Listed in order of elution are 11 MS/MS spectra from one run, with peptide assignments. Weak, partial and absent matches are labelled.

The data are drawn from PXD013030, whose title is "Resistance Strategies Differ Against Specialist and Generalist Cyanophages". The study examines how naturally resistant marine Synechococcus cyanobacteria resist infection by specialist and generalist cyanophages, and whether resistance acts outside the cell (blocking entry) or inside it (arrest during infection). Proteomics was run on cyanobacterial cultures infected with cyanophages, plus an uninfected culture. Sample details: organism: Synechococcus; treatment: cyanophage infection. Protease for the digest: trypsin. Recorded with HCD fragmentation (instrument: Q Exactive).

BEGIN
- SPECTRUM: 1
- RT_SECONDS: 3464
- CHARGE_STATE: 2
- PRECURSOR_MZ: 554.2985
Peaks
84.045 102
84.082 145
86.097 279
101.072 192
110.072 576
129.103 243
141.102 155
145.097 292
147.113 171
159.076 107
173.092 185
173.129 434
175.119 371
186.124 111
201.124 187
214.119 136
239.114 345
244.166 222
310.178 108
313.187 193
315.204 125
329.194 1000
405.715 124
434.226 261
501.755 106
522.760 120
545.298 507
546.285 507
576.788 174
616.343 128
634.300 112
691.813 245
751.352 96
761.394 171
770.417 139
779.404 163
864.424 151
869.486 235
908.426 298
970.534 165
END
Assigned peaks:
- y1, 175.12
- y3, 329.19
- y7, 770.42
- y8, 869.49
- y9, 970.53
- b2, 239.11
- b7, 779.40
- b7-H2O, 761.39
- prec-H2O++, 545.30
- int(TV-CO), 173.13
- int(TV), 201.12
- immonium L/I, 86.10
- immonium H, 110.07
Candidate sequences:
1. HTVVINDPGR (85%)
2. HTVVLNDPGR (15%)
The sequence fits with Ile and with Leu.
Precursor error: -0.7 ppm | Intensity explained: 49% | Bond coverage: 5 of 9 | Order not fixed by the main ion series: V4-D7, P8-G9

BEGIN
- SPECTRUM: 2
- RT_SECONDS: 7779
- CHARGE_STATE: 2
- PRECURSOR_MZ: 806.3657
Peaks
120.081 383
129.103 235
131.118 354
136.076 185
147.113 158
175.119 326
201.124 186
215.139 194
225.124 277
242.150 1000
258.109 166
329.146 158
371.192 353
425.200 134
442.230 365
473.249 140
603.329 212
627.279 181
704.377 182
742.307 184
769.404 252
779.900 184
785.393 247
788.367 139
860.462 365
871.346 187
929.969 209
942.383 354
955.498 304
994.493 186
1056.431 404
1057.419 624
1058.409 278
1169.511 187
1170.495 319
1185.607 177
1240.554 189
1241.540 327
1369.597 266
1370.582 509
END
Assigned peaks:
- y1, 147.11
- y5, 627.28
- y6, 742.31
- y7, 871.35
- y8, 942.38
- y9, 1057.42
- y10, 1170.50
- y11, 1241.54
- y12, 1370.58
- b2, 242.15
- b3, 371.19
- b4, 442.23
- y1-H2O, 129.10
- b2-NH3, 225.12
- b4-NH3, 425.20
- int(QE), 258.11
- int(QEA), 329.15
- immonium Y, 136.08
Candidate sequences:
1. LQEAIN(+0.98)AEDYDAMK (95%)
Precursor error: +2.1 ppm | Intensity explained: 52% | Bond coverage: 9 of 13 | Order not fixed by the main ion series: L1-Q2, Y10-M13

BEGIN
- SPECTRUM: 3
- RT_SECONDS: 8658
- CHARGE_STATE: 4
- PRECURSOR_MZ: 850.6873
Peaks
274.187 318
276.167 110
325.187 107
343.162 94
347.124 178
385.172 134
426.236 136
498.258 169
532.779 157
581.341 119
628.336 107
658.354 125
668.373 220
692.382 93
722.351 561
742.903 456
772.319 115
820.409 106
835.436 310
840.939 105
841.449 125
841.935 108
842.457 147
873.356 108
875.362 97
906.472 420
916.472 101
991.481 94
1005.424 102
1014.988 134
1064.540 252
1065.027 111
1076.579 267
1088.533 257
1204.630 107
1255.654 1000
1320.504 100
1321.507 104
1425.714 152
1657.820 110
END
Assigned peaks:
- y2, 276.17
- y6, 722.35
- y7, 835.44
- y8, 906.47
- y10, 1076.58
- y11, 1204.63
- b14, 1088.53
- b20, 1657.82
- y6-CH4SO, 658.35
- b11-H2O, 772.32
- b20-H2O++, 820.41
- b24-H2O++, 991.48
- int(PVQ), 325.19
- int(P(+15.99)AAS), 343.16
Candidate sequences:
1. SAASGSAGGGSVAKPVSNTAP(+15.99)AASPVQGIALGM(+15.99)IETR (15%)
2. SAASGSAGGGSVAKPVSNTAPAASP(+15.99)VQGIALGM(+15.99)IETR (15%)
3. none of these (70%)
Positional isomers that this scan does not fully resolve.

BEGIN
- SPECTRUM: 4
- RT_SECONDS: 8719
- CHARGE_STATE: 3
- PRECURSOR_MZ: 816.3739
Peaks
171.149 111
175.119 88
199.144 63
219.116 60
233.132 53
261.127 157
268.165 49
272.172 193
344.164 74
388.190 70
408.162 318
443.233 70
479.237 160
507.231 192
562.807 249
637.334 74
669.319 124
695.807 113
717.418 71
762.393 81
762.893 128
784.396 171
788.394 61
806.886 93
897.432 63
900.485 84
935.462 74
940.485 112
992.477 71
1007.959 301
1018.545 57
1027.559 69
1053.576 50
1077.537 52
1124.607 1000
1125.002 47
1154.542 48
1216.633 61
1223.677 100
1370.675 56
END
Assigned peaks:
- y7, 897.43
- y9, 1154.54
- y16++, 1007.96
- y18++, 1125.00
- b2, 199.14
- b3-H2O, 268.17
- a2, 171.15
Candidate sequences:
1. VVSM(+15.99)PC(+57.02)VELFDEQSDAYK(+57.02)EK (25%)
2. VVSM(+15.99)PC(+57.02)VELFDEQSD(+57.02)AYKEK (5%)
3. VVSM(+15.99)PC(+57.02)VELFDEQSDAYKE(+57.02)K (5%)
4. none of these (65%)
Positional isomers that this scan does not fully resolve.

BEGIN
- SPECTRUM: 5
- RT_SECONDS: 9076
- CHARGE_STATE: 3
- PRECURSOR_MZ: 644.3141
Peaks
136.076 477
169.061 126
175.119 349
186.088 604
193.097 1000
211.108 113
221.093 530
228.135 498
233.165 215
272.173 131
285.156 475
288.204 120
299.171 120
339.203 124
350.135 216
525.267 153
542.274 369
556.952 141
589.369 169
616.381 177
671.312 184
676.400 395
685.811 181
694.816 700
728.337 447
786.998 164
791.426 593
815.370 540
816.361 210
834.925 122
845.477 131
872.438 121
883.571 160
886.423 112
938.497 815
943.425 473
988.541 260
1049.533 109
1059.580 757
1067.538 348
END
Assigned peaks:
- y1, 175.12
- y4, 542.27
- y5, 671.31
- y6, 728.34
- y7, 815.37
- y9, 943.43
- y14++, 694.82
- b2, 186.09
- b3, 285.16
- y14-H2O++, 685.81
- b2-NH3, 169.06
- b6-NH3, 525.27
- int(GY-CO), 193.10
- int(GY), 221.09
- int(EGY), 350.14
- immonium Y, 136.08
Candidate sequences:
1. ANVVGTPGSGFGASGEGYFR with an M+1 precursor (90%)
Intensity explained: 53% | Bond coverage: 9 of 19 | Order not fixed by the main ion series: A1-N2, V4-T6, P7-F11, G12-A13, G17-F19

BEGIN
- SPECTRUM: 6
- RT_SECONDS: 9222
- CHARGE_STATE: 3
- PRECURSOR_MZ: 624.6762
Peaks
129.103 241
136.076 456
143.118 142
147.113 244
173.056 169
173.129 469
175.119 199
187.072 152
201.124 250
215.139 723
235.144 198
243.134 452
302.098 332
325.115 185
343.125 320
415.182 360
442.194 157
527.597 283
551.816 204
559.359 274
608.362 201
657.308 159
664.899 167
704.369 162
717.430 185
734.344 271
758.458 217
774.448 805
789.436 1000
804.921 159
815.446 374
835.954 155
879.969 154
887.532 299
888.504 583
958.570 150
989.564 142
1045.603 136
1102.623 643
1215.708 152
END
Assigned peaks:
- y1, 147.11
- y5, 559.36
- y7, 717.43
- y8, 774.45
- y9, 887.53
- y10, 958.57
- y11, 1045.60
- y12, 1102.62
- y12++, 551.82
- y13, 1215.71
- y13++, 608.36
- y14++, 664.90
- y17++, 815.45
- y18++, 879.97
- b2, 243.13
- b4, 415.18
- b6, 657.31
- y1-H2O, 129.10
- a2, 215.14
- int(DG), 173.06
- int(GE), 187.07
- int(EDG), 302.10
Candidate sequences:
1. IEDGELIGSALGSAGGLK(+57.02)K (70%)
2. none of these (30%)

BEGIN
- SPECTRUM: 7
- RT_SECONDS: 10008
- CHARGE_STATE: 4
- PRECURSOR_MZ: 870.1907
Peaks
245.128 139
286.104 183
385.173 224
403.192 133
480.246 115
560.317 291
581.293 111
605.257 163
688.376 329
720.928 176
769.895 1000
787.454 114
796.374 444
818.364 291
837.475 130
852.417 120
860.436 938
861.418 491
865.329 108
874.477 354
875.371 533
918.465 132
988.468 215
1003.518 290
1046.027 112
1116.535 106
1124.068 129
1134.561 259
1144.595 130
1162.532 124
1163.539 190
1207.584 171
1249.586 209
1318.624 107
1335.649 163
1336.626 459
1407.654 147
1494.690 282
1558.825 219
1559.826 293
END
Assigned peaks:
- y7, 818.36
- y8, 875.37
- y9, 988.47
- y10, 1116.54
- b10, 1144.60
- b16++, 860.44
- b20++, 1046.03
- b22++, 1124.07
Candidate sequences:
1. LLRPDDYSALKDSTSGNLSGVGLQLGPSEQSDR with an M+2 precursor (90%)
Intensity explained: 24% | Bond coverage: 8 of 32 | Order not fixed by the main ion series: L1-L10, K11-G16, N17-G20, V21-G22, P27-R33

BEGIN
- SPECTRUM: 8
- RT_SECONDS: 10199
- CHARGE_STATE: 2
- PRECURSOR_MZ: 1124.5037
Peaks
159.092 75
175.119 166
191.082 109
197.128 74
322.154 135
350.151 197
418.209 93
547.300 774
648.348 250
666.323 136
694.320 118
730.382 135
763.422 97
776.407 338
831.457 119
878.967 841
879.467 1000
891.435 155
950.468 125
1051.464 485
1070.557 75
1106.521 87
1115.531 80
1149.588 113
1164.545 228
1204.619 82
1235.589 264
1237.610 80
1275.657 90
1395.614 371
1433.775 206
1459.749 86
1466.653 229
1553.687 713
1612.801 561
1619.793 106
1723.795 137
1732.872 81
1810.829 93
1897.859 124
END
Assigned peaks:
- y1, 175.12
- y4, 547.30
- y5, 648.35
- y7, 776.41
- y8, 891.44
- y9, 1051.46
- y10, 1164.55
- y11, 1235.59
- y12, 1395.61
- y13, 1466.65
- y14, 1553.69
- y16, 1723.80
- y17, 1810.83
- y18, 1897.86
- b2, 350.15
- b6, 694.32
- a2, 322.15
- a6, 666.32
- immonium W, 159.09
Candidate sequences:
1. YWSSGISAC(+57.02)AIC(+57.02)DGATPQFR with an M+1 precursor (99%)
Intensity explained: 54% | Bond coverage: 14 of 19 | Order not fixed by the main ion series: Y1-W2, G5-I6, G14-A15, P17-F19

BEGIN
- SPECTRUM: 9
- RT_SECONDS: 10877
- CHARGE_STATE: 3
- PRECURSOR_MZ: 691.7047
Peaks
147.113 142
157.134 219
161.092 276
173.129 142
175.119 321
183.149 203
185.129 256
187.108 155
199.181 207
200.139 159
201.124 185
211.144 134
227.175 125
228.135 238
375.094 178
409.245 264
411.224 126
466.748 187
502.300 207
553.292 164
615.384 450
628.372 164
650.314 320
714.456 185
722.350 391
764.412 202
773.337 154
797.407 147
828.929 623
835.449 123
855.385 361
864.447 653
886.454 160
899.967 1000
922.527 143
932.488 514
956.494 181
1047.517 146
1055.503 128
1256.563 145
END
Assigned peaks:
- y2, 161.09
- b6, 650.31
- b14++, 764.41
- b15++, 828.93
- b16++, 864.45
- b17++, 899.97
- int(APIE), 411.22
Candidate sequences:
1. YKSGVDPEELKAPIEAALAA with an M+1 precursor (90%)
Intensity explained: 32% | Bond coverage: 6 of 19 | Order not fixed by the main ion series: Y1-D6, P7-I14

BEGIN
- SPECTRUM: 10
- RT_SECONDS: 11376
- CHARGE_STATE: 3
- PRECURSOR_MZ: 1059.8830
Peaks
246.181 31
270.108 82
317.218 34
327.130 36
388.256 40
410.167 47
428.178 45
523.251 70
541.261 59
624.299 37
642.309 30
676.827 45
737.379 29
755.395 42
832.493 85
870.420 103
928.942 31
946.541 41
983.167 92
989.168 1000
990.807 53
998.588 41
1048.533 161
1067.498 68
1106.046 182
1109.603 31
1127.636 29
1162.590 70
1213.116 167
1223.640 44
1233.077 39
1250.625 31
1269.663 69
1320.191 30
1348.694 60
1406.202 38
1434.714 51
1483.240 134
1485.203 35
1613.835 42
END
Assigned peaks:
- y2, 246.18
- y3, 317.22
- y4, 388.26
- y8, 832.49
- y9, 946.54
- y10, 1109.60
- y11, 1223.64
- y14, 1613.84
- y19++, 1048.53
- y20++, 1106.05
- y21++, 1162.59
- y22++, 1213.12
- y23++, 1269.66
- y24++, 1320.19
- y25++, 1348.69
- int(PGD), 270.11
Candidate sequences:
1. LVPGNGTITIN(+0.98)GRPGDNYLNYNPAYIAAVK with an M+1 precursor (90%)
Intensity explained: 35% | Bond coverage: 15 of 29 | Order not fixed by the main ion series: L1-N5, G12-D16, N17-L19, P23-I26, V29-K30

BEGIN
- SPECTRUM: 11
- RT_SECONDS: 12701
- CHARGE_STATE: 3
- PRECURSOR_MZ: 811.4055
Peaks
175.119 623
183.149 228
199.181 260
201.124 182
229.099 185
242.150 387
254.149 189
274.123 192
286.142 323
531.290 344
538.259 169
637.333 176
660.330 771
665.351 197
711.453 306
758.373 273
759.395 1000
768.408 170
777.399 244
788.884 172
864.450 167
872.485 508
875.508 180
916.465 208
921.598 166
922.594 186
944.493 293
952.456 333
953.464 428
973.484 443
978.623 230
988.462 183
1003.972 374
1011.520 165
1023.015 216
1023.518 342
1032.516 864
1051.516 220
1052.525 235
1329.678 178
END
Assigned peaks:
- y1, 175.12
- y4, 531.29
- y5, 660.33
- y6, 759.40
- y7, 872.49
- y8, 1032.52
- y11, 1329.68
- y11++, 665.35
- b3, 286.14
- int(GAL), 242.15
Candidate sequences:
1. GVEMTGALLDDPSIC(+57.02)LVEEQVR with an M+1 precursor (90%)
Intensity explained: 42% | Bond coverage: 8 of 21 | Order not fixed by the main ion series: G1-E3, M4-D11, P12-I14, E19-V21